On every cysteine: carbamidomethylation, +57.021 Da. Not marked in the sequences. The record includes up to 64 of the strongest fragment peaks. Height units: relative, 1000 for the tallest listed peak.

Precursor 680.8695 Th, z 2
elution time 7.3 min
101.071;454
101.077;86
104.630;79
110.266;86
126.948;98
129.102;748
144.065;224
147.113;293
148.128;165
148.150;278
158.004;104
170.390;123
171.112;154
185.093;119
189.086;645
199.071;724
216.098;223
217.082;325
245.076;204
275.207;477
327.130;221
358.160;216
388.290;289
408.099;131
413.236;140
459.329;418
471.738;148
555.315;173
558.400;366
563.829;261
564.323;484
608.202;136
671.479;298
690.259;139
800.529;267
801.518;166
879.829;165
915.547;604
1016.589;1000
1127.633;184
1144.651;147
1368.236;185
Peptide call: DTQTDEIVALKK
Conf.: 99%
Calculated mass: 1359.7246 Da
Precursor error: -0.1 ppm
Matched intensity: 77%
Residues the ladder does not order: D1-T2
Assigned peaks: 1016.59 = y9 | 129.10 = y1-18 | 199.07 = b2-18 | 189.09 = a2 | 915.55 = y8 | 564.32 = y10-17^2 | 275.21 = y2 | 101.07 = imm(Q) | 459.33 = y4 | 558.40 = y5 | 217.08 = b2 | 671.48 = y6 | 147.11 = y1 | 388.29 = y3 | 800.53 = y7 | 563.83 = y10-18^2 | 327.13 = b3-18 | 358.16 = internal-DEI | 245.08 = internal-DE | 1127.63 = y10-17 | 171.11 = internal-VA | 1144.65 = y10 | 413.24 = internal-EIVA | 690.26 = b6

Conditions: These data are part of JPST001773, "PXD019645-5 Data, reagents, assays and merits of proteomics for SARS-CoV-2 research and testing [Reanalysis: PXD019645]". Digestion enzyme: trypsin. Instrument used: Orbitrap Fusion Lumos.